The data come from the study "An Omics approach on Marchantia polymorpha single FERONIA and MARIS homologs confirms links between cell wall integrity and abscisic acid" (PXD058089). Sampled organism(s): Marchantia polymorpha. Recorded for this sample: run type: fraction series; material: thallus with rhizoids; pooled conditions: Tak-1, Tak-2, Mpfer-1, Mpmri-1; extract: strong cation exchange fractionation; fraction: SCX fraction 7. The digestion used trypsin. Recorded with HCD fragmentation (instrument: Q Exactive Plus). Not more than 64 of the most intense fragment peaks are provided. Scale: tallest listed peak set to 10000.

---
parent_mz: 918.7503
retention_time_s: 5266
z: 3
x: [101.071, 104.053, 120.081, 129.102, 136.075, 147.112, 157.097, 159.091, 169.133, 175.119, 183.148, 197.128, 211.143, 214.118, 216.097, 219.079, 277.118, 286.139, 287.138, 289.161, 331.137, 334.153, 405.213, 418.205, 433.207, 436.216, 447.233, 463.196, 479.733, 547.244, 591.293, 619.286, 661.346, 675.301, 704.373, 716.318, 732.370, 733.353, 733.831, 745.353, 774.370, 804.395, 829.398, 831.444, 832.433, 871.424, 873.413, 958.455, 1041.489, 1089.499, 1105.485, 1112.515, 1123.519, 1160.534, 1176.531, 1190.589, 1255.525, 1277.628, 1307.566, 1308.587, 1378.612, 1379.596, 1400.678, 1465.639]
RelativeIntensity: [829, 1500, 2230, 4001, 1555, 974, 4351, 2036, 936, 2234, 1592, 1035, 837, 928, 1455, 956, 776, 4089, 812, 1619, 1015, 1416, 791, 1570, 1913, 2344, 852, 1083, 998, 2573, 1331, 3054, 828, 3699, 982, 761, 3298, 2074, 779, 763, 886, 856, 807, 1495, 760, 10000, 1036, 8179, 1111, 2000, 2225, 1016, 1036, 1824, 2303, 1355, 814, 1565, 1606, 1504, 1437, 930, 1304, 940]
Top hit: GVEFWIVNTDSQAM(+15.99)AMSPVQEENR, 0.45 / GVEFWIVNTDSQAMAM(+15.99)SPVQEENR, 0.40
The fragments leave the site open.
Peak assignments, assuming the first: imm Q 101.071, imm M 104.053, imm F 120.081, a2 129.102, b2 157.097, imm W 159.091, int PV-CO 169.133, y1 175.119, int PV 197.128, int VN 214.118, int NT 216.097, int AM(+15.99) 219.079, int EF 277.118, b3 286.139, y2 289.161, int FW 334.153, a4 405.213, y3 418.205, b4 433.207, y7++ 436.216, int EFW 463.196, y8++ 479.733, y4 547.244, a5 591.293, b5 619.286, y5 675.301, a6 704.373, b6 732.370, y6 774.370, b7 831.444, y7 871.424, y8 958.455, y9 1089.499, y10 1160.534, y11 1307.566, y12 1378.612